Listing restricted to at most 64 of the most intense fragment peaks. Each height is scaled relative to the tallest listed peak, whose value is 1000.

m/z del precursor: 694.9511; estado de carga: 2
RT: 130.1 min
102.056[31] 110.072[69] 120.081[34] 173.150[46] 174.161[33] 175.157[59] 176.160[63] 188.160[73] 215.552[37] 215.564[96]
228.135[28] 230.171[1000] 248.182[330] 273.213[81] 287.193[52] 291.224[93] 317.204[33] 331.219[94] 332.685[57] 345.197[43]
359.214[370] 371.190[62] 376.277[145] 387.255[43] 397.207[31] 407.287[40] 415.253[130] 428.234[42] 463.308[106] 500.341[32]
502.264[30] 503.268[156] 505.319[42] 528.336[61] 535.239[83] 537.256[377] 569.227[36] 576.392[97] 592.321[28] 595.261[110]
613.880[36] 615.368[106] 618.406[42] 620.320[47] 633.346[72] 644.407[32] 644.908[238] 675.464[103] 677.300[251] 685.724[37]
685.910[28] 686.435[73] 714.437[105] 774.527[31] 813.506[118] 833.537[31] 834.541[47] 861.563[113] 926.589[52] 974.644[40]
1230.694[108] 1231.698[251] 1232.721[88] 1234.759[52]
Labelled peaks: cleaved tag at 230.17; b(1) at 287.19; y(1) at 376.28; a(2) at 387.26; b(2) at 415.25; y(2) at 463.31; a(3) at 500.34; b(3) at 528.34; y(3) at 576.39; b(4) at 615.37; y(4) at 675.46; precursor-NH3++ at 686.44; b(5) at 714.44; y(5) at 774.53; b(6) at 813.51; y(6) at 861.56; b(7) at 926.59; y(7) at 974.64
Ranked matches:
  (tmt)-GQISVVISK(tmt) (very high, 99%)
Calculated monoisotopic mass: 1387.8804 Da
Error: +5.2 ppm
Explained intensity: 37%
Bond coverage: 8 of 8
Protein match: Discoidin, CUB and LCCL domain-containing protein 2 (DCBLD2, Q96PD2)
Location: 252-260
Specificity: one end was not made by the enzyme
Residues the ladder does not order: none

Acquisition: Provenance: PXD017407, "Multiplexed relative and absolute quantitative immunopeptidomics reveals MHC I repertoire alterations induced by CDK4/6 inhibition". The analysed material came from Homo sapiens. Digest: trypsin. The mass spectrometer used was Q Exactive HF, with HCD as the fragmentation method.